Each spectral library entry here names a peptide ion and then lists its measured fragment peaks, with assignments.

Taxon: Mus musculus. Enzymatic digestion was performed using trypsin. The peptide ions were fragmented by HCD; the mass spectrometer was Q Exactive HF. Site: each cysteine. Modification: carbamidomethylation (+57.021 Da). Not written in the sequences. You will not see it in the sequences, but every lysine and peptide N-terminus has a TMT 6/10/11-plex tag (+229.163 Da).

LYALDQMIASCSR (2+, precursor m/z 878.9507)
120.08(12.6)
133.04(4.3) imm. C(cam)
136.08(7.2) imm. Y
157.13(2.9)
158.09(7.3) y1-17
173.15(3.7)
175.12(16.7) y1
176.16(4.7)
186.15(5.0)
188.16(8.2)
207.11(2.4) internal YA-28
213.15(19.8)
230.17(100.0) intact tag
230.18(5.9)
235.11(4.3) internal YA
244.09(10.4) internal DQ
245.12(6.3) y2-17
248.07(4.6) internal SC
248.18(25.2)
262.15(3.4) y2
301.10(3.1)
301.42(5.7)
315.26(25.7) a1
343.25(32.3) b1
356.16(2.7)
357.18(3.4) internal LDQ
375.13(3.8) internal DQM
376.27(7.7)
390.20(3.0)
405.15(4.9) y3-17
428.21(3.1) internal ALDQ
447.31(2.9)
478.32(6.0) a2
488.22(3.4) internal LDQM
492.19(3.0) y4-17
506.32(19.8) b2
509.21(3.8) y4
518.35(2.8)
528.33(2.5)
549.36(4.1) a3
577.35(19.6) b3
580.25(7.0) y5
627.40(5.2)
687.33(2.9)
690.44(11.2) b4
693.33(2.7) y6
805.47(20.3) b5
824.37(3.8) y7
861.41(3.1)
905.53(2.4) a6
933.52(13.3) b6
934.42(5.6) y8-18
935.41(3.6) y8-17
952.43(23.0) y8
1064.57(5.9) b7
1067.46(4.9) y9
1177.65(2.8) b8
1180.54(4.2) y10
1251.58(5.3) y11
1414.64(9.7) y12
1527.72(2.9)
1598.77(5.9)
1599.76(6.7)
1602.77(8.1)
Match probability: 99%

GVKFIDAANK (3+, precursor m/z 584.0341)
120.08(3.8) imm. F
155.12(3.7)
156.11(2.4)
158.14(7.2)
159.13(5.1)
173.15(4.2)
176.16(7.5)
186.15(4.5)
188.16(9.3)
219.15(4.3)
221.16(3.0)
230.17(100.0) intact tag
230.18(5.1)
248.18(18.5)
259.20(2.9) a1
287.19(12.3) b1
301.42(3.8)
313.24(4.4)
358.26(17.5) a2
372.26(5.2) b3^2
376.28(19.8) y1
386.26(15.8) b2
403.29(4.6)
427.77(5.2)
431.80(7.4)
445.80(7.0) b4^2
473.29(4.2) y2-17
487.74(3.3)
488.34(4.8)
490.32(16.2) y2
497.33(3.6)
502.34(2.5) b5^2
559.85(22.8) b6^2
561.36(11.3) y3
586.39(5.6)
595.37(2.8) b7^2
632.39(35.1) y4
688.40(3.0)
704.46(3.4)
705.46(4.9)
707.47(2.5)
732.46(4.3) y9^2
733.46(7.1)
735.47(3.2)
743.52(4.3) b3
747.42(18.8) y5
796.48(3.6)
796.98(7.4)
818.54(3.1)
820.56(2.5)
846.54(5.4)
860.50(6.6) y6
862.59(2.6) a4
890.58(4.0) b4
960.57(7.3)
961.57(11.9)
963.58(6.6)
1007.57(6.5) y7
1032.60(3.7)
1103.64(3.4)
1118.70(8.6) b6
1433.83(6.8)
1435.83(9.9)
1439.84(3.7)
Match probability: 99%

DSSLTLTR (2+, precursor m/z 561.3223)
136.08(5.3)
144.08(8.0)
158.09(30.9) y1-17
173.15(6.1)
175.12(100.0) y1
176.16(6.5)
186.15(7.4)
187.14(12.5) internal LT-28
188.16(6.7)
197.13(4.8) internal LT-18
214.21(19.6)
215.11(4.7)
215.14(11.0) internal LT
216.13(2.6)
230.17(46.8) intact tag
241.13(6.1)
248.18(44.6)
248.19(2.3)
259.14(33.2) y2-17
270.15(7.3)
273.21(10.5)
276.17(12.2) y2
284.16(5.1)
301.42(3.6)
301.43(2.5)
331.22(10.7)
333.22(5.9)
345.20(25.2) b1
354.21(2.8)
371.19(10.6)
372.22(7.6) y3-17
382.17(4.9)
389.20(5.0) internal SSLT
389.25(7.1) y3
404.23(7.2) a2
432.23(11.9) b2
473.27(2.8) y4-17
490.30(6.2) y4
491.27(10.0) a3
501.25(8.1) b3-18
519.26(51.3) b3
539.31(4.4)
603.38(2.4) y5
604.35(20.6) a4
614.34(8.7) b4-18
632.35(49.7) b4
689.37(17.6)
689.40(7.9)
705.40(13.0) a5
715.38(29.2) b5-18
733.39(42.7) b5
733.42(4.2)
759.43(6.5) y7-18
777.45(49.7) y7
802.45(2.4)
828.47(4.5) b6-18
846.48(4.9) b6
892.47(6.4)
919.48(2.7)
946.49(2.6)
949.50(2.6)
963.51(20.8)
964.51(21.8)
967.52(19.4)
Match probability: 99%

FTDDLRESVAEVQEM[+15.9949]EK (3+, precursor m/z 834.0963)
120.08(3.6) imm. F
175.12(4.5)
176.16(4.5)
186.15(4.0)
188.16(9.8)
195.08(2.7)
201.09(4.2)
228.13(2.9)
230.17(100.0) intact tag
230.18(12.3)
248.18(16.6)
258.15(3.0) internal SVA
269.12(3.1)
272.17(10.9)
273.21(3.4)
300.16(3.1) internal VAE
301.24(4.0)
301.42(9.3)
301.43(22.5)
329.18(2.7)
341.15(3.0)
345.20(3.0)
349.24(9.3) a1
376.28(35.3) y1
377.24(15.6) b1
505.32(8.3) y2
588.36(23.7) y3-64
593.31(18.7) b3
597.30(3.1) b8^2
631.36(3.0)
636.35(2.6)
682.36(3.2) b10^2
699.39(3.3)
708.34(67.8) b4
717.40(12.5) y4-64
725.27(9.0)
732.88(3.4)
746.88(7.1) b11^2
747.38(14.4)
785.42(4.3)
796.41(3.5) b12^2
813.10(3.7)
821.42(4.2) b5
827.44(2.8)
828.43(4.6)
845.46(9.3) y5-64
864.97(9.5)
865.47(22.6)
925.46(3.6)
944.53(3.5) y6-64
960.50(4.4) b6-17
1031.01(2.8)
1075.58(3.0)
1089.54(3.8) b7-17
1140.08(4.8)
1141.58(9.0)
1145.61(3.2)
1159.57(3.5)
1177.58(3.4)
1371.67(2.7)
1492.74(3.6) b11
1493.75(4.3) b11+i
1571.81(3.7)
1572.81(4.5)
Match probability: 99%

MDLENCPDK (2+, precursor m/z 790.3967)
134.99(1.5)
136.08(1.5)
138.05(1.6)
173.15(5.8)
175.12(4.0)
176.16(4.3)
178.05(1.4)
186.15(9.2)
188.16(5.8)
229.17(1.8)
230.16(1.7)
230.17(100.0) intact tag
230.18(9.9)
231.10(2.0)
242.07(1.6)
248.18(29.8)
248.19(2.8)
259.09(1.5)
301.43(12.7)
315.26(5.2)
333.22(6.3) a1
342.13(4.6)
343.25(11.2)
350.19(1.3)
359.25(1.4) y1-17
360.14(3.9)
361.21(5.3) b1
376.28(43.8) y1
382.17(2.1)
404.25(1.8)
431.23(1.3)
441.20(1.5)
444.30(1.3)
448.29(2.3)
456.34(5.6)
473.33(1.8)
476.24(28.5) b2
490.32(5.3)
491.31(1.4) y2
503.83(2.0)
570.38(1.8)
571.36(1.5)
575.41(1.4)
588.36(12.6) y3
588.39(5.6)
589.32(6.4) b3
603.40(4.0)
677.44(5.5)
690.37(4.8) a4
705.44(2.0)
718.37(12.0) b4
724.53(4.0)
748.39(2.0) y4
773.51(4.0)
804.41(1.3) a5
832.41(5.7) b5
849.53(1.3)
964.44(5.3) a6
992.44(1.8) b6
1163.67(1.3)
1204.52(1.5) b8
1422.66(1.9)
1424.76(1.5)
1425.67(1.8)
Match probability: 99%

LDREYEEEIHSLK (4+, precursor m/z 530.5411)
136.08(45.5) imm. Y
173.13(7.2)
175.12(6.5)
186.15(4.3)
193.24(4.3)
197.10(4.0) internal HS-28
223.16(5.0) internal IH-28
225.10(14.2) internal HS
230.17(93.9) intact tag
240.93(3.8)
241.08(14.6) internal EE-18
248.18(31.4)
248.19(4.5)
251.15(8.0) internal IH
259.09(8.5) internal EE
286.20(3.6)
299.34(3.7)
301.42(35.6)
301.43(10.5)
313.04(3.9)
315.26(5.1) a1
317.21(4.9)
343.25(6.5) b1
343.56(3.8)
348.22(4.0) y4-18^2
376.28(70.9) y1
406.54(3.8)
432.39(4.2)
453.75(4.9) b5^2
458.28(18.2) b2
489.36(57.0) y2
504.27(4.1)
518.27(18.2) b6^2
559.38(4.8)
563.77(4.3)
568.79(14.1)
576.39(100.0) y3
582.79(32.9) b7^2
586.38(16.7)
633.31(45.7)
647.31(44.9) b8^2
695.44(4.4) y4-18
703.85(7.5) b9^2
717.67(3.7)
725.04(11.9)
726.40(8.7) b4-17
861.47(4.0)
889.46(7.6) b5-17
1018.50(4.0) b6-17
1035.52(4.6) b6
1107.06(3.8)
1107.49(5.7)
1135.49(4.5)
1136.49(4.9)
1136.58(4.3) a7
1139.50(4.9)
1156.37(4.0)
1164.57(8.1) b7
1265.62(8.5) a8
1293.61(13.9) b8
1516.83(4.0)
1618.46(4.6)
1921.59(4.2)
1996.17(4.9)
Match probability: 99%